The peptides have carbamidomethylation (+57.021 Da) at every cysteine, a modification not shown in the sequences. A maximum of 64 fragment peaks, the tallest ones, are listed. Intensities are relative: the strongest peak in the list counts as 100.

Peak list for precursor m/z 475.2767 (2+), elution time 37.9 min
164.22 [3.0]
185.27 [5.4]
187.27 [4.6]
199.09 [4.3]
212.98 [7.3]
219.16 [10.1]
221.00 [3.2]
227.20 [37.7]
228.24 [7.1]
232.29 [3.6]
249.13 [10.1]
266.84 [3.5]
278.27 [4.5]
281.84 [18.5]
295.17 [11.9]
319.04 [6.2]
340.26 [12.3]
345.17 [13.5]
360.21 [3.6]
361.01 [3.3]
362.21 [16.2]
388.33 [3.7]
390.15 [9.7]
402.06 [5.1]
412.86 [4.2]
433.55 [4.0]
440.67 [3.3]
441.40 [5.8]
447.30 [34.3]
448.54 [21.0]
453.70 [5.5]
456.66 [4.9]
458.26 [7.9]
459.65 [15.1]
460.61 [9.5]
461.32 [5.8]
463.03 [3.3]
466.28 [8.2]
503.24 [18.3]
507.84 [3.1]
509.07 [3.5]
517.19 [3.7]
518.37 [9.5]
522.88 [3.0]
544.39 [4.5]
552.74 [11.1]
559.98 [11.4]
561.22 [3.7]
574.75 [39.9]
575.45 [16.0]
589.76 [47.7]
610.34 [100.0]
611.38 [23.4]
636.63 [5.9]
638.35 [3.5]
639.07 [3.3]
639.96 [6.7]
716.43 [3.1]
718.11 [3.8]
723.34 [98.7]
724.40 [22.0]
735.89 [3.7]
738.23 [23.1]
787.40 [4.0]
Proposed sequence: unidentified
Precursor neutral mass: 948.539 Da

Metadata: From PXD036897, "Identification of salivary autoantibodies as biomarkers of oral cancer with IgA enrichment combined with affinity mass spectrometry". The sample was sourced from Homo sapiens. Experimental condition: run type: fraction series; strain: OECM-1 and SCC4 cell lysate (mixed); material: antigens immunoprecipitated with salivary IgA; treatment: pull-down with pooled salivary IgA (peptide M beads); extract: SDS-PAGE in-gel tryptic digest; fraction: gel slice 09. Digestion of the proteins employed trypsin. How were the spectra acquired? On LTQ Orbitrap XL, using CID. Fragment masses are of low resolution, good to about 0.5 m/z.